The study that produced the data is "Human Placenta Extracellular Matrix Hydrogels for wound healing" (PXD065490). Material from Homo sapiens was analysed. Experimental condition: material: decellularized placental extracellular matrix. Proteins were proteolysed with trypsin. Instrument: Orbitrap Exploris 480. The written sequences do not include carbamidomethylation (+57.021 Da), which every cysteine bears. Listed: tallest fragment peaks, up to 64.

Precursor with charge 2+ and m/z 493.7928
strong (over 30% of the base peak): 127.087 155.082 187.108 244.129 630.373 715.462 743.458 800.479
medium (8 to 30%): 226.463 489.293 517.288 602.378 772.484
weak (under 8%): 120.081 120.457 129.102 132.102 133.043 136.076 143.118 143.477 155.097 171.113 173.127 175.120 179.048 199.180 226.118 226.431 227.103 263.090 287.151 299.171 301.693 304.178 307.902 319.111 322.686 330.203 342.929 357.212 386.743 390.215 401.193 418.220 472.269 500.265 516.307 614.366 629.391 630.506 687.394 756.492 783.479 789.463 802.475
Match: FRNVIIGPA (99%)
Mods: none
Elemental formula: C46H75N13O11
Monoisotopic mass: 985.5709 Da
Error: +0.1 ppm
Matched intensity: 84%
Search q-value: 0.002
Protein match: Protein-glutamine gamma-glutamyltransferase 2 (TGM2, P21980)
Specificity: one end was not made by the enzyme
Residues the ladder does not order: F1-R2, P8-A9
Fragment annotation:
  187.108 y2
  800.479 b7
  630.373 b5
  244.129 y3
  155.082 int GP
  743.458 b6
  715.462 a6
  127.087 int GP-28
  602.378 a5
  517.288 b4
  772.484 a7
  489.293 a4
  120.081 immonium F
  418.220 b3
  287.151 b2-17
  500.265 b4-17
  357.212 y4
  171.113 int IG
  226.118 y3-18
  143.118 int IG-28
  304.178 b2
  401.193 b3-17